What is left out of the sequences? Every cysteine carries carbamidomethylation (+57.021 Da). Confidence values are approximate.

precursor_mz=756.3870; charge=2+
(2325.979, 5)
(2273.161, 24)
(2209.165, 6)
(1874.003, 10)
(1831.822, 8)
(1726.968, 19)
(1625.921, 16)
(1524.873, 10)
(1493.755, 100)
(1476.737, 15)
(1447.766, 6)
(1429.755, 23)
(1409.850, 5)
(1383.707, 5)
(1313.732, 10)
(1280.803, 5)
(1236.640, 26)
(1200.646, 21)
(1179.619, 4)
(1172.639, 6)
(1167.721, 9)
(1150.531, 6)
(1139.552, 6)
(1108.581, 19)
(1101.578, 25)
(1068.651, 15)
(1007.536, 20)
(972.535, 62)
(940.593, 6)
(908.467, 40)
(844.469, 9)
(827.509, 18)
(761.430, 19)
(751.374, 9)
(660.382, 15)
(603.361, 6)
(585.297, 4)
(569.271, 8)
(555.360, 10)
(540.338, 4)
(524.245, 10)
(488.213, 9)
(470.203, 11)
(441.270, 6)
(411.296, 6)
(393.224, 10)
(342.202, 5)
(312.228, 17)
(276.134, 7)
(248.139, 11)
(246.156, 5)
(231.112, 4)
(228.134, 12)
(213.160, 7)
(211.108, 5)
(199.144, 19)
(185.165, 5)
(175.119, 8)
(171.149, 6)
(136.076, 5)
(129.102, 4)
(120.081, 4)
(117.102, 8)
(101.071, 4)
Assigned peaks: 908.467 = y8, 1236.640 = y12, 1007.536 = y9, 1108.581 = y10, 761.430 = y7, 660.382 = y6, 248.139 = a2, 393.224 = y3, 488.213 = b5-NH3, 844.469 = y8-CH4SO, 175.119 = y1, 276.134 = b2, 1172.639 = y12-CH4SO, 603.361 = y5, 1383.707 = y13, 246.156 = y2, 1179.619 = y11, 101.071 = a1, 120.081 = F immonium
First choice: QFGATVM(+15.99)TGPIFAR
Match confidence: near certain, 99%
Formula: C68H106N18O19S; Matched intensity: 28%; Cleavages seen: 12 of 13

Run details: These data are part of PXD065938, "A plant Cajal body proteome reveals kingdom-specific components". Source organism: Nicotiana benthamiana. The sample: material: leaf nuclear fractions and isolated Cajal bodies; extract: fluorescence-activated sorted nuclei and particles, crosslink reversed; method: label-free, Orbitrap Exploris 480, top20 HCD; pooled peak list. The protease used was trypsin. Fragment m/z values are singly charged equivalents where a charge could be assigned, and as recorded otherwise.